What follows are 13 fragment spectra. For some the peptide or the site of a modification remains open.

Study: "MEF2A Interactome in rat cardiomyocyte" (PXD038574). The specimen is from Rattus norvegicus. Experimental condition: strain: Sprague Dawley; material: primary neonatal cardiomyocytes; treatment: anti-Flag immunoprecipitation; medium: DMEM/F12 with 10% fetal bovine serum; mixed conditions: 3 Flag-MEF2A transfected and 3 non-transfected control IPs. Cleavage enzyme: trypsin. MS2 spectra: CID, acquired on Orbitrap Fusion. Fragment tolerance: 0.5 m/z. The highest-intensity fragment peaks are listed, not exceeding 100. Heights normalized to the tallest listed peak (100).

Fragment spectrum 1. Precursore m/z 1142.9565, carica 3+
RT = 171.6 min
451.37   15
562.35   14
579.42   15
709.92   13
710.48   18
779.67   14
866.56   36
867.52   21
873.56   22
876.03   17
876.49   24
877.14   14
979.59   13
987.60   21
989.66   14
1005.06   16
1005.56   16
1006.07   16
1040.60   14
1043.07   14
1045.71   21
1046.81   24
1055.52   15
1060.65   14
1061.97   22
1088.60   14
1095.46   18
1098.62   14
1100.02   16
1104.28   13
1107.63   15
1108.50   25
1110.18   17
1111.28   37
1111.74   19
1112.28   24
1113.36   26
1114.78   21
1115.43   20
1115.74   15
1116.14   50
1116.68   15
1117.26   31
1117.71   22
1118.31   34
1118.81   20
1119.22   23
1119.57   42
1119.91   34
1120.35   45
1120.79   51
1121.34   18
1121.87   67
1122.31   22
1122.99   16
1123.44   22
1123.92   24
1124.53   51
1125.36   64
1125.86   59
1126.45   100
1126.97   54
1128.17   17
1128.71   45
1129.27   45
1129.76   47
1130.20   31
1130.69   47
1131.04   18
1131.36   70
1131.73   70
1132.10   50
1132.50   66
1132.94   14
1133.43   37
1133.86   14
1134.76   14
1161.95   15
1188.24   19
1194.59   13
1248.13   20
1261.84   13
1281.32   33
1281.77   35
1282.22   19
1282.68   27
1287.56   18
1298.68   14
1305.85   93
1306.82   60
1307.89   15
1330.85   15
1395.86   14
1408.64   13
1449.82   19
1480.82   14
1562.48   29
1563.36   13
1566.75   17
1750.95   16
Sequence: [+304.2054]-NLEVLNFFNNQIEELPTQISSLQK[+304.2054], probable, 90%
Modified residues: an iTRAQ 8-plex tag on the N-terminus and an iTRAQ 8-plex tag on K24
Chemical formula: C140[13C]14H248N38[15N]2O47
Calculated mass: 3425.8656 Da
Share of listed intensity explained: 20%
Annotated peaks: 451.37 = y1; 562.35 = y2-NH3; 579.42 = y2; 779.67 = y4; 866.56 = y5; 867.52 = y5 isotope; 873.56 = b5; 876.03 = b12 2+; 979.59 = y6; 987.60 = b6; 1005.06 = b14 2+; 1061.97 = b15 2+; 1107.63 = y7; 1110.18 = b16 2+; 1117.71 = b7-NH3; 1134.76 = b7; 1281.32 = b19 2+; 1281.77 = b8; 1305.85 = y9; 1306.82 = y9 isotope; 1395.86 = b9; 1750.95 = b12

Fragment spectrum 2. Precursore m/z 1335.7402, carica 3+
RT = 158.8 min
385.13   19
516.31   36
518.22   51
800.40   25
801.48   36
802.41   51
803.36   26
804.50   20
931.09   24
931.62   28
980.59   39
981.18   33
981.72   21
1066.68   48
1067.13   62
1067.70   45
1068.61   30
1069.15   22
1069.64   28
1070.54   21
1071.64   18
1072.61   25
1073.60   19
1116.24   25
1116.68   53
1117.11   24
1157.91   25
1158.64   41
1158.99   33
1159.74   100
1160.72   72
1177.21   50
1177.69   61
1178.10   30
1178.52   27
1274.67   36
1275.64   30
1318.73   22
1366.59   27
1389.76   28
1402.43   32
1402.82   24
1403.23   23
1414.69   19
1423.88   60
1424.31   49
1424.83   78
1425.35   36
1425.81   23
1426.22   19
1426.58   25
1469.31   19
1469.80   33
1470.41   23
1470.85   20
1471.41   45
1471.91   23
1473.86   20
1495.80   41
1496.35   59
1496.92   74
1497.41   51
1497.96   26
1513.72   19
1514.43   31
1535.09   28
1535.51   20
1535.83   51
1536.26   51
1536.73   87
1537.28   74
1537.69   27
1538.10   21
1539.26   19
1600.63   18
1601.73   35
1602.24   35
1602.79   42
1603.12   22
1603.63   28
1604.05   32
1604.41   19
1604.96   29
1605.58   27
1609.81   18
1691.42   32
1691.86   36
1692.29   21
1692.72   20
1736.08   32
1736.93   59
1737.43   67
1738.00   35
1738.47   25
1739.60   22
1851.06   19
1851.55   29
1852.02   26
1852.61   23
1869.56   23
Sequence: [+304.2054]-NIILEEGK[+304.2054]EILVGDVGQTVDDPYTTFVK[+304.2054], probable, 90%
Modified residues: an iTRAQ 8-plex tag on the N-terminus, an iTRAQ 8-plex tag on K8 and an iTRAQ 8-plex tag on K28
Chemical formula: C160[13C]21H294N41[15N]3O56
Calculated mass: 4004.2126 Da
Share of listed intensity explained: 19%
Annotated peaks: 931.09 = b11 2+; 980.59 = b12 2+; 1066.68 = b14 2+; 1116.24 = b15 2+; 1158.64 = y26 3+; 1159.74 = y7; 1160.72 = y7 isotope; 1274.67 = y8; 1275.64 = y8 isotope; 1366.59 = b20 2+; 1389.76 = y9; 1423.88 = b21 2+; 1495.80 = y22 2+; 1737.43 = y26 2+

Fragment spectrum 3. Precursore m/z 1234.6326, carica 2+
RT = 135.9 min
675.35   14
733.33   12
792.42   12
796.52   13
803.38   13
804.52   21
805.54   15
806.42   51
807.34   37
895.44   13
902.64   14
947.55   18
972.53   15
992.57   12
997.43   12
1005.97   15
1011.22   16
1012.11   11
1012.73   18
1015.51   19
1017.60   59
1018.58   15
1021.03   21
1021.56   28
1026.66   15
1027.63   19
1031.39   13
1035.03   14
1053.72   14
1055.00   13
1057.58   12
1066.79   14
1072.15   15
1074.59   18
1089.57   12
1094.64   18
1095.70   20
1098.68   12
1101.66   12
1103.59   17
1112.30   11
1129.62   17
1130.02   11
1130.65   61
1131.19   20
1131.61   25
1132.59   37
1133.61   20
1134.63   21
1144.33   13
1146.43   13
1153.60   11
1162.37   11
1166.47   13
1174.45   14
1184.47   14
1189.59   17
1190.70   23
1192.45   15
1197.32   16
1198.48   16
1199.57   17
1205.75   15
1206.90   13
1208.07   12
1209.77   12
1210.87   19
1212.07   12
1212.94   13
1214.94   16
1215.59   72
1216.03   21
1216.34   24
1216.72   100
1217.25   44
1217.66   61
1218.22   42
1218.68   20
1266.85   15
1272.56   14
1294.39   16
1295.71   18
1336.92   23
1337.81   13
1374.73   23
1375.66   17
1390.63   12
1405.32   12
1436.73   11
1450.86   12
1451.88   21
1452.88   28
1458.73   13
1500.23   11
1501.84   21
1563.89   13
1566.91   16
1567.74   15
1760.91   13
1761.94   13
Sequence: [+304.2054]-LEQQVDDLEGSLEQEK[+304.2054], probable, 90%
Modified residues: an iTRAQ 8-plex tag on the N-terminus and an iTRAQ 8-plex tag on K16
Chemical formula: C91[13C]14H174N26[15N]2O39
Calculated mass: 2467.2903 Da
Share of listed intensity explained: 16%
Annotated peaks: 675.35 = b3; 803.38 = b4; 902.64 = b5; 1017.60 = b6; 1018.58 = b6 isotope; 1094.64 = y7; 1132.59 = b7; 1133.61 = b7 isotope; 1374.73 = b9; 1375.66 = b9 isotope; 1451.88 = y10; 1566.91 = y11; 1567.74 = y11 isotope; 1760.91 = b13; 1761.94 = b13 isotope

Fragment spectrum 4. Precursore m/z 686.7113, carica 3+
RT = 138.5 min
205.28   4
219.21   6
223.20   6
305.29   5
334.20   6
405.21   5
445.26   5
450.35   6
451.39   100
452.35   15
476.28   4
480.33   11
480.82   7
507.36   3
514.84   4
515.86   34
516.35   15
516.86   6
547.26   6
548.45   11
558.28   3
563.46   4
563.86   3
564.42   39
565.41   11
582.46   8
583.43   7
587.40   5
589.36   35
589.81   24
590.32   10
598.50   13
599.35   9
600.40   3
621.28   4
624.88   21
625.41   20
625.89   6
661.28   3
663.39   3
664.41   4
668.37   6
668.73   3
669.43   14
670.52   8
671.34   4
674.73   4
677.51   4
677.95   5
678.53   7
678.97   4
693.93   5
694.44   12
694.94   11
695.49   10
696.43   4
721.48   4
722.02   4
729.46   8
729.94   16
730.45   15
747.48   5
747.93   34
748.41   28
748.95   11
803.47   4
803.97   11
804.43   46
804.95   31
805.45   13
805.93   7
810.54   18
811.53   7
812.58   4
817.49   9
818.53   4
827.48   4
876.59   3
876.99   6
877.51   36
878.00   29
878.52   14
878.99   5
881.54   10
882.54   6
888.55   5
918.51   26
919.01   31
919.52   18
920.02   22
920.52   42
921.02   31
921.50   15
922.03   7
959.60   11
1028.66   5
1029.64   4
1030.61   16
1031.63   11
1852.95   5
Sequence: [+304.2054]-SNDPVAAAFADMLK[+304.2054], confident, 99%
Modified residues: an iTRAQ 8-plex tag on the N-terminus and an iTRAQ 8-plex tag on K14
Chemical formula: C77[13C]14H148N22[15N]2O27S
Calculated mass: 2057.1077 Da
Share of listed intensity explained: 38%
Protein match: Tropomodulin 3 (Tmod3, F7F0R0)
Annotated peaks: 451.39 = y1; 452.35 = y1 isotope; 480.33 = b7 2+; 514.84 = y6 2+; 515.86 = b8 2+; 564.42 = y2; 565.41 = y2 isotope; 589.36 = b9 2+; 624.88 = b10 2+; 677.51 = y3-H2O; 678.53 = y3-NH3; 747.93 = b12 2+; 804.43 = b13 2+; 810.54 = y4; 811.53 = y4 isotope; 817.49 = b5; 818.53 = b5 isotope; 881.54 = y5; 882.54 = y5 isotope; 888.55 = b6; 959.60 = b7; 1028.66 = y6; 1029.64 = y6 isotope; 1030.61 = b8; 1031.63 = b8 isotope

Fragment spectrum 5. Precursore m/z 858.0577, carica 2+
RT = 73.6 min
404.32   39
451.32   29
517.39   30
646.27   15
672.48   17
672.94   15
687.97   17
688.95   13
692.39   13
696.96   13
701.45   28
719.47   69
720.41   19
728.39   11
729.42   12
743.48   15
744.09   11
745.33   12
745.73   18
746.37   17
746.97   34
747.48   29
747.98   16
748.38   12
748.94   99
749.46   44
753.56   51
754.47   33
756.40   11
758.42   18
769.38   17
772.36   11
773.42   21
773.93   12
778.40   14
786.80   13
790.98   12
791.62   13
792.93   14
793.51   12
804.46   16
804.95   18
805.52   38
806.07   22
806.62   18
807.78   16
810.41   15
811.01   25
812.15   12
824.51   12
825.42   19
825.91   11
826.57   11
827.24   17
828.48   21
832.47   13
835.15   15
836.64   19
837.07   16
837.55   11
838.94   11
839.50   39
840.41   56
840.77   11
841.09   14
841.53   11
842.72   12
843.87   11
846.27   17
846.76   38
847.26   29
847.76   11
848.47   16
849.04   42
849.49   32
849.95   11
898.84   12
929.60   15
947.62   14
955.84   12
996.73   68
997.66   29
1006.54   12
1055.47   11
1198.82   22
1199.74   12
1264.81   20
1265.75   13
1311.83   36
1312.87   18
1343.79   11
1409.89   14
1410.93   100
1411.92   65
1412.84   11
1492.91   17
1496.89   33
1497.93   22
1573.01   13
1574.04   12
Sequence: [+304.2054]-VLSDK[+304.2054]LK[+304.2054], likely, 65%
Annotated peaks: 404.32 = b1; 451.32 = y1; 517.39 = b2; 701.45 = b4-H2O; 719.47 = b4; 720.41 = b4 isotope; 849.04 = precursor-H2O 2+; 996.73 = y3; 997.66 = y3 isotope; 1198.82 = y5; 1199.74 = y5 isotope; 1264.81 = b6; 1265.75 = b6 isotope; 1311.83 = y6; 1312.87 = y6 isotope

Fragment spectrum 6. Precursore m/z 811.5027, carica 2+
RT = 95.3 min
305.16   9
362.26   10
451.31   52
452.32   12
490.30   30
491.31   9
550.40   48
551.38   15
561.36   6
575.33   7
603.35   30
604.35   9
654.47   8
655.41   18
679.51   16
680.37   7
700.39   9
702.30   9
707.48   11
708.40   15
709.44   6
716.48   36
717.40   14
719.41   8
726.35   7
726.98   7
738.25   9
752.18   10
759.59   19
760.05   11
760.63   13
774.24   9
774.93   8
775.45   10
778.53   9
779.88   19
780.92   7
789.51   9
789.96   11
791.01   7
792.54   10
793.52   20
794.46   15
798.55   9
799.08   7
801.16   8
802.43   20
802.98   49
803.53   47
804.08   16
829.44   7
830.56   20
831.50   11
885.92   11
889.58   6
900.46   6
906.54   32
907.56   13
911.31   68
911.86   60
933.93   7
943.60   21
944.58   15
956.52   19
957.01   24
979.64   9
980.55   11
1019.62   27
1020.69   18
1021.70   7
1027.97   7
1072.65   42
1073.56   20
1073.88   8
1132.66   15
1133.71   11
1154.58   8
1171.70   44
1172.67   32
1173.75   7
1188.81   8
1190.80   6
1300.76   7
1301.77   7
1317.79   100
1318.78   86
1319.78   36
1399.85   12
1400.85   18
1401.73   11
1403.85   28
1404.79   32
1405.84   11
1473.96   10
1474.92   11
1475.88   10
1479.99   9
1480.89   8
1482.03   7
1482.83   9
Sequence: [+304.2054]-GQILNLEVK[+304.2054], confident, 99%
Modified residues: an iTRAQ 8-plex tag on the N-terminus and an iTRAQ 8-plex tag on K9
Chemical formula: C59[13C]14H128N18[15N]2O20
Calculated mass: 1621.0024 Da
Share of listed intensity explained: 39%
Annotated peaks: 362.26 = b1; 451.31 = y1; 452.32 = y1 isotope; 490.30 = b2; 491.31 = b2 isotope; 550.40 = y2; 551.38 = y2 isotope; 575.33 = a3; 603.35 = b3; 604.35 = b3 isotope; 679.51 = y3; 680.37 = y3 isotope; 716.48 = b4; 717.40 = b4 isotope; 775.45 = y4-NH3; 792.54 = y4; 802.98 = precursor-H2O 2+; 830.56 = b5; 831.50 = b5 isotope; 889.58 = y5-NH3; 906.54 = y5; 907.56 = y5 isotope; 943.60 = b6; 944.58 = b6 isotope; 1019.62 = y6; 1020.69 = y6 isotope; 1072.65 = b7; 1073.56 = b7 isotope; 1132.66 = y7; 1133.71 = y7 isotope; 1154.58 = b8-NH3; 1171.70 = b8; 1172.67 = b8 isotope

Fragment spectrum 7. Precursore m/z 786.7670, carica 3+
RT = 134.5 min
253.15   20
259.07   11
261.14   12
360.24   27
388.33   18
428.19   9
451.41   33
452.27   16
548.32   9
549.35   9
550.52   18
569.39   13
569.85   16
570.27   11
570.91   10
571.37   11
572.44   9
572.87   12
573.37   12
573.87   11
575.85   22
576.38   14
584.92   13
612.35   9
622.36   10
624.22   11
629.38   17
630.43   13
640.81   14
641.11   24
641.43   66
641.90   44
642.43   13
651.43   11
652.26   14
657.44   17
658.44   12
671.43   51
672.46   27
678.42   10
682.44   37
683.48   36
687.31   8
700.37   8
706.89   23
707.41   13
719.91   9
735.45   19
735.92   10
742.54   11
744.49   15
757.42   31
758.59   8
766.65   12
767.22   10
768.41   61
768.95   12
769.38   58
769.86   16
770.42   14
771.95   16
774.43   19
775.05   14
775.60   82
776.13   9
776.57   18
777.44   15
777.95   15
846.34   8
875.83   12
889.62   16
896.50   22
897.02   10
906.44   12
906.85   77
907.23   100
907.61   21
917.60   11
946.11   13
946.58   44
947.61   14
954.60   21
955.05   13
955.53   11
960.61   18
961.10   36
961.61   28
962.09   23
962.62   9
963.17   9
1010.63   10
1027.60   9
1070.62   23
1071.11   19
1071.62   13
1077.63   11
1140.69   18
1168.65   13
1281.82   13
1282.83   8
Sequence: [+304.2054]-FGDLSSVSAIMGNPQVK[+304.2054], probable, 90%
Modified residues: an iTRAQ 8-plex tag on the N-terminus and an iTRAQ 8-plex tag on K17
Chemical formula: C90[13C]14H172N26[15N]2O31S
Calculated mass: 2357.2874 Da
Share of listed intensity explained: 26%
Annotated peaks: 451.41 = y1; 549.35 = b8 2+; 550.52 = y2; 584.92 = b9 2+; 641.43 = b10 2+; 678.42 = y3; 706.89 = b11 2+; 735.45 = b12 2+; 757.42 = y4-H2O; 758.59 = y4-H2O isotope; 768.41 = y12 2+; 775.60 = y4; 889.62 = y5; 946.58 = y6; 947.61 = y6 isotope; 1010.63 = b7; 1077.63 = y7; 1168.65 = b9; 1281.82 = b10; 1282.83 = b10 isotope

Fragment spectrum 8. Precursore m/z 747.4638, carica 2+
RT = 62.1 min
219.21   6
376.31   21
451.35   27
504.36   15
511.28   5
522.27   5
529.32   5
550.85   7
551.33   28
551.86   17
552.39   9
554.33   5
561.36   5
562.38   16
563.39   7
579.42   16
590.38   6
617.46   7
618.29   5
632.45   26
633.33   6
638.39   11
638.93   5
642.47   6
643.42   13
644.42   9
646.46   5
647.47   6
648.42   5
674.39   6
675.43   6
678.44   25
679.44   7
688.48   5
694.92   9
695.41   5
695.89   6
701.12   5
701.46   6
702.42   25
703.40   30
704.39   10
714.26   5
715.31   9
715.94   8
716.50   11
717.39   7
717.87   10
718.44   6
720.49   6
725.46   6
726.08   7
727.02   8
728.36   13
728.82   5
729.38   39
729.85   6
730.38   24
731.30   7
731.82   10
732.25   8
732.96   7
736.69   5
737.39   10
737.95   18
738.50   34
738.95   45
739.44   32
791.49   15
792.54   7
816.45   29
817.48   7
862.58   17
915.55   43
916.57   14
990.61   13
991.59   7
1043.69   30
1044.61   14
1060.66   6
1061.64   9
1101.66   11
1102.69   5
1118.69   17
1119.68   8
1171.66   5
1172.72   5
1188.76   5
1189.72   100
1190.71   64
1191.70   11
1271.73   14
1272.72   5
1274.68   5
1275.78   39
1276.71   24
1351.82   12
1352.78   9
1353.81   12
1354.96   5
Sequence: [+304.2054]-AQQALVQK[+304.2054], confident, 99%
Modified residues: an iTRAQ 8-plex tag on the N-terminus and an iTRAQ 8-plex tag on K8
Chemical formula: C52[13C]14H116N18[15N]2O18
Calculated mass: 1492.9187 Da
Share of listed intensity explained: 36%
Protein match: ATP synthase peripheral stalk subunit b, mitochondrial (Atp5pb, P19511)
Annotated peaks: 376.31 = b1; 451.35 = y1; 504.36 = b2; 561.36 = y2-H2O; 562.38 = y2-NH3; 563.39 = y2-NH3 isotope; 579.42 = y2; 632.45 = b3; 633.33 = b3 isotope; 678.44 = y3; 679.44 = y3 isotope; 703.40 = b4; 704.39 = b4 isotope; 738.95 = precursor-H2O 2+; 791.49 = y4; 792.54 = y4 isotope; 816.45 = b5; 817.48 = b5 isotope; 862.58 = y5; 915.55 = b6; 916.57 = b6 isotope; 990.61 = y6; 991.59 = y6 isotope; 1043.69 = b7; 1044.61 = b7 isotope; 1101.66 = y7-NH3; 1102.69 = y7-NH3 isotope; 1118.69 = y7; 1119.68 = y7 isotope

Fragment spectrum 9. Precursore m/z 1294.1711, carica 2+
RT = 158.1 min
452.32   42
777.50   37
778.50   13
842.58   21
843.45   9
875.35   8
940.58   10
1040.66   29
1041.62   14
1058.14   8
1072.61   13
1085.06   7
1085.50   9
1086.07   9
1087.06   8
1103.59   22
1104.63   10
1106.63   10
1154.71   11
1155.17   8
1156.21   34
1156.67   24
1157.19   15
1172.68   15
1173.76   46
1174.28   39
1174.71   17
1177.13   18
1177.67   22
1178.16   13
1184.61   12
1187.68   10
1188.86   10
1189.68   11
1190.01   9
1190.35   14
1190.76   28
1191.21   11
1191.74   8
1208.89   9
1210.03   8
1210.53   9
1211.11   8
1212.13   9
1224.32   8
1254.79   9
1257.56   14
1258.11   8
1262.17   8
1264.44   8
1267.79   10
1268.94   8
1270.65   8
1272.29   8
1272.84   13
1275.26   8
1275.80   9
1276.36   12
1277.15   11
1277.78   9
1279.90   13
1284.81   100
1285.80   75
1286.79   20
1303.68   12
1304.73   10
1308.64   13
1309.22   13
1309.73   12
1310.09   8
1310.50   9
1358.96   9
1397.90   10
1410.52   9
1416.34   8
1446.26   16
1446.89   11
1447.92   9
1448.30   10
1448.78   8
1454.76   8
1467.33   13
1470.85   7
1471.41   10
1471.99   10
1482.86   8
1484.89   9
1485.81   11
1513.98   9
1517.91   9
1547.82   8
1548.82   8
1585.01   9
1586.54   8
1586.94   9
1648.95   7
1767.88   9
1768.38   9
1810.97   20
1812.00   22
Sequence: [+304.2054]-FPLDYYSIPFPTPTTPLTGR, probable, 90%
Modified residues: an iTRAQ 8-plex tag on the N-terminus
Chemical formula: C117[13C]7H183N26[15N]O33
Calculated mass: 2586.3677 Da
Share of listed intensity explained: 39%
Annotated peaks: 452.32 = b1; 777.50 = b4; 778.50 = b4 isotope; 842.58 = y8; 843.45 = y8 isotope; 940.58 = b5; 1040.66 = y10; 1041.62 = y10 isotope; 1103.59 = b6; 1104.63 = b6 isotope; 1172.68 = b7-H2O; 1187.68 = y11; 1188.86 = y11 isotope; 1190.76 = b7; 1275.80 = a8; 1284.81 = y12; 1285.80 = y12 isotope; 1303.68 = b8; 1304.73 = b8 isotope; 1397.90 = y13; 1484.89 = y14; 1547.82 = b10; 1548.82 = b10 isotope; 1810.97 = y16; 1812.00 = y16 isotope

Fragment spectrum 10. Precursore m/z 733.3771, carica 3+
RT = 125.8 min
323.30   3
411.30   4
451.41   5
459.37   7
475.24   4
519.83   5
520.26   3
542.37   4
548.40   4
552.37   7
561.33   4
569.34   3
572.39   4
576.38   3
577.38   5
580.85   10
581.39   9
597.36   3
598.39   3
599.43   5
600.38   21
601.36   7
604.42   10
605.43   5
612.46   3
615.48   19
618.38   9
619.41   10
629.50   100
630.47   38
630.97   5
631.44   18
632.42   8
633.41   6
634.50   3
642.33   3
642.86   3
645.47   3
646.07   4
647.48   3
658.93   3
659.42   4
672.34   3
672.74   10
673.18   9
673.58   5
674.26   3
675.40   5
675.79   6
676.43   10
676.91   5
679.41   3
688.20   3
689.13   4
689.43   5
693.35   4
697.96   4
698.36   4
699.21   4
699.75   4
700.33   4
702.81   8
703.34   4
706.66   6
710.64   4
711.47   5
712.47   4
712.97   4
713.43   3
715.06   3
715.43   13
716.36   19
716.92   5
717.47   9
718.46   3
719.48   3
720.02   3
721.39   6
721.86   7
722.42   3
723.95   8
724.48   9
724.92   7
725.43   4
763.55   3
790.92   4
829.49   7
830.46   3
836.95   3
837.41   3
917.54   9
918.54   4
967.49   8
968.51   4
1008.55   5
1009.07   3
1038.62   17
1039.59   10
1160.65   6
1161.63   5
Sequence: [+304.2054]-ALDFSEAPSFTQPLTNR, probable, 90%
Modified residues: an iTRAQ 8-plex tag on the N-terminus
Chemical formula: C91[13C]7H152N25[15N]O31
Calculated mass: 2197.1322 Da
Share of listed intensity explained: 20%
Protein match: Myosin-binding protein C, cardiac-type (Mybpc3, P56741)
Annotated peaks: 576.38 = a3; 580.85 = y10 2+; 600.38 = y5; 601.36 = y5 isotope; 604.42 = b3; 605.43 = b3 isotope; 676.43 = b10-H2O 2+; 715.43 = y13-H2O 2+; 724.48 = y13 2+; 829.49 = y7; 830.46 = y7 isotope; 967.49 = b6; 968.51 = b6 isotope; 1038.62 = b7; 1039.59 = b7 isotope; 1160.65 = y10

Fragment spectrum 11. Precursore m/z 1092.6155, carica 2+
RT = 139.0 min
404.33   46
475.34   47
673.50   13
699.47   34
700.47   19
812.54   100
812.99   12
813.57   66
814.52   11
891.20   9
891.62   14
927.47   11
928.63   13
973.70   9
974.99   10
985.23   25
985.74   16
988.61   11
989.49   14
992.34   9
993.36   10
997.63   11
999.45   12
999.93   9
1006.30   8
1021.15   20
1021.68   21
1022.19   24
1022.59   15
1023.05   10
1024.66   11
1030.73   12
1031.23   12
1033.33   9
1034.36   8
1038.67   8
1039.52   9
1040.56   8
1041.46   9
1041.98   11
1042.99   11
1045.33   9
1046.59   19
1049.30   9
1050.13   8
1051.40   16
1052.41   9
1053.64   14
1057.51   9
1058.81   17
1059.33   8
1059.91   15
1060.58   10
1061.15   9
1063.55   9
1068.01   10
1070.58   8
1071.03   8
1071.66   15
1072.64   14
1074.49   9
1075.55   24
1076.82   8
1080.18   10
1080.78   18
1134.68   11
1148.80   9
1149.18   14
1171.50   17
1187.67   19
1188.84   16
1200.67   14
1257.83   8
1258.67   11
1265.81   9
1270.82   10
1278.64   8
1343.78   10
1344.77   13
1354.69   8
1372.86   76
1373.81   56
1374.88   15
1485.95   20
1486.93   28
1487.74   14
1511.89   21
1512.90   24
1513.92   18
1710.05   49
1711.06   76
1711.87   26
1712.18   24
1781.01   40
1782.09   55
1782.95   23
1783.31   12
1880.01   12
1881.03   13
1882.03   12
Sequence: [+304.2054]-VAPTPAGVFIDIPISNIR, confident, 99%
Modified residues: an iTRAQ 8-plex tag on the N-terminus
Chemical formula: C94[13C]7H166N25[15N]O27
Calculated mass: 2183.2621 Da
Share of listed intensity explained: 39%
Protein match: Dihydrolipoyllysine-residue acetyltransferase component of pyruvate dehydrogenase complex, mitochondrial (Dlat, P08461)
Annotated peaks: 404.33 = b1; 475.34 = b2; 673.50 = b4; 699.47 = y6; 700.47 = y6 isotope; 812.54 = y7; 891.20 = y17 2+; 927.47 = y8; 997.63 = b8; 1187.67 = y10; 1188.84 = y10 isotope; 1257.83 = b10; 1343.78 = y12; 1354.69 = b11-H2O; 1372.86 = b11; 1373.81 = b11 isotope; 1485.95 = b12; 1511.89 = y14; 1512.90 = y14 isotope; 1710.05 = y16; 1781.01 = y17; 1782.09 = y17 isotope; 1880.01 = b16-NH3; 1881.03 = b16-NH3 isotope

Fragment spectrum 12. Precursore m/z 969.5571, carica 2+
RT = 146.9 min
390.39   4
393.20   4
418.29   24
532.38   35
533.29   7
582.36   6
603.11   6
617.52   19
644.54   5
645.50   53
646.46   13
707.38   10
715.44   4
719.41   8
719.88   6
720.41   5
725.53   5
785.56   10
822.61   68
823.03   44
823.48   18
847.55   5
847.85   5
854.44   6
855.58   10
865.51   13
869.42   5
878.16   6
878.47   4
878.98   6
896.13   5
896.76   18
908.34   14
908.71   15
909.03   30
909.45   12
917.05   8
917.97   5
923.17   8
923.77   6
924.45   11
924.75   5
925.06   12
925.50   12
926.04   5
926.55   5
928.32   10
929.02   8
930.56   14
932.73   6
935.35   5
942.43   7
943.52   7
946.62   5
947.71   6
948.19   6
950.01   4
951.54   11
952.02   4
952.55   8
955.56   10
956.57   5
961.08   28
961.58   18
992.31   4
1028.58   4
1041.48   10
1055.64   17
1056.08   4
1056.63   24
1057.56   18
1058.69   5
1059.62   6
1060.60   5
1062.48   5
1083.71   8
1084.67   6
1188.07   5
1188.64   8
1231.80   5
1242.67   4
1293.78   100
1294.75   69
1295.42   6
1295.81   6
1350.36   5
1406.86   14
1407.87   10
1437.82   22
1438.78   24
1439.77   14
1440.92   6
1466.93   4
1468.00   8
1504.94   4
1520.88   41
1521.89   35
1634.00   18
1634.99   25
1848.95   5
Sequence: [+304.2054]-INLPIQTFSALNFR, confident, 99%
Modified residues: an iTRAQ 8-plex tag on the N-terminus
Chemical formula: C83[13C]7H144N23[15N]O23
Calculated mass: 1937.1041 Da
Share of listed intensity explained: 37%
Protein match: Desmin (Des, P48675)
Annotated peaks: 390.39 = a1; 418.29 = b1 or y3-H2O; 532.38 = b2; 533.29 = b2 isotope; 617.52 = a3; 645.50 = b3; 646.46 = b3 isotope; 707.38 = y6; 725.53 = b4-NH3; 854.44 = y7; 855.58 = b5; 955.56 = y8; 956.57 = y8 isotope; 1083.71 = y9; 1231.80 = b8; 1293.78 = y11; 1294.75 = y11 isotope; 1406.86 = y12; 1407.87 = y12 isotope; 1520.88 = y13; 1521.89 = y13 isotope

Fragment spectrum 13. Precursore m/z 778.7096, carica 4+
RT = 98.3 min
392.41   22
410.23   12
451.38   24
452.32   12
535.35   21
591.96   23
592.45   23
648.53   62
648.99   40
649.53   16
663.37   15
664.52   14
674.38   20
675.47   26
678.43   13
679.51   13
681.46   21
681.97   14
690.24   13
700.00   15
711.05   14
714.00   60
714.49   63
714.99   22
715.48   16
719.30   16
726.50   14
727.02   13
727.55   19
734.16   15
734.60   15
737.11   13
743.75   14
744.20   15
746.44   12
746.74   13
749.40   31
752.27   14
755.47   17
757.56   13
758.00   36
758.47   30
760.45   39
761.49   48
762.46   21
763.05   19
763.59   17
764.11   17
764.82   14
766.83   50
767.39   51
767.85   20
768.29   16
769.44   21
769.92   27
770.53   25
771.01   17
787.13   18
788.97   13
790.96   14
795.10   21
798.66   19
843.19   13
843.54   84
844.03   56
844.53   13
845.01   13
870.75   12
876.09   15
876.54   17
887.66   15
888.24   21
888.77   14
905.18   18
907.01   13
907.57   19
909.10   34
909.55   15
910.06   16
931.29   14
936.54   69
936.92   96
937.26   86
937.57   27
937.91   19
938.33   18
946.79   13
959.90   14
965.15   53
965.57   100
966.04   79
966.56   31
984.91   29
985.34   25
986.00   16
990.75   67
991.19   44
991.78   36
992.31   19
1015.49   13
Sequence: [+304.2054]-FK[+304.2054]GQILMPNIGYGSNK[+304.2054]K[+304.2054], confident, 99%
Modified residues: an iTRAQ 8-plex tag on the N-terminus, an iTRAQ 8-plex tag on K2, an iTRAQ 8-plex tag on K16 and an iTRAQ 8-plex tag on K17
Chemical formula: C114[13C]28H235N35[15N]4O35S
Calculated mass: 3110.8349 Da
Share of listed intensity explained: 15%
Annotated peaks: 451.38 = y1; 648.53 = b6 2+; 714.00 = b7 2+; 795.10 = y9 2+; 843.54 = y10 2+; 876.09 = b10 2+; 909.10 = y11 2+; 965.57 = y12 2+